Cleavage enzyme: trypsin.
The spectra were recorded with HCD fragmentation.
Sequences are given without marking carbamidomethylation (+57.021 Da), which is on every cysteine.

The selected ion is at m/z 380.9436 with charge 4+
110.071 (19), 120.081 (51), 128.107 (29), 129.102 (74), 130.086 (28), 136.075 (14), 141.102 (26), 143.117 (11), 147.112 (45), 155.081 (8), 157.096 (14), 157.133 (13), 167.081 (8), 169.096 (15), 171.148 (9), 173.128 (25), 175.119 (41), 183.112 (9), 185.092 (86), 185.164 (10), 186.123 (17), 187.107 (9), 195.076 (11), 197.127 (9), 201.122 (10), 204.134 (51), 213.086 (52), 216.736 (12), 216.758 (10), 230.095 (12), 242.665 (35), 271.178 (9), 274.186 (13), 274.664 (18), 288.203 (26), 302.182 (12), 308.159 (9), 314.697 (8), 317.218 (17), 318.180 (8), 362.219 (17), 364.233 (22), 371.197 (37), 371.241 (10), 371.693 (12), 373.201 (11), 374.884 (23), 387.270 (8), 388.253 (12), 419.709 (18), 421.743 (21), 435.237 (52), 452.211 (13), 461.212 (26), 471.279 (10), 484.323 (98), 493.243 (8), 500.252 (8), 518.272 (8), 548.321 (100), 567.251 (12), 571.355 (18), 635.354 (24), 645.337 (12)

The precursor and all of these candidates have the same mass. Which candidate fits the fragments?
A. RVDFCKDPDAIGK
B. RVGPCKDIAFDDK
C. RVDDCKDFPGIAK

Which one? A, RVDFCKDPDAIGK.

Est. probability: 99%
Fragment annotation:
y1-H2O: 129.102
b2-NH3++: 120.081
y2: 204.134
y1: 147.112
b3: 371.197
y1-NH3: 130.086
b7++: 461.212
y3: 317.218
y2-H2O: 186.123
b7-H2O++: 452.211
b9++: 567.251
y4: 388.253
y2-NH3: 187.107
b4: 518.272
y9-H2O++: 493.243
b4-H2O: 500.252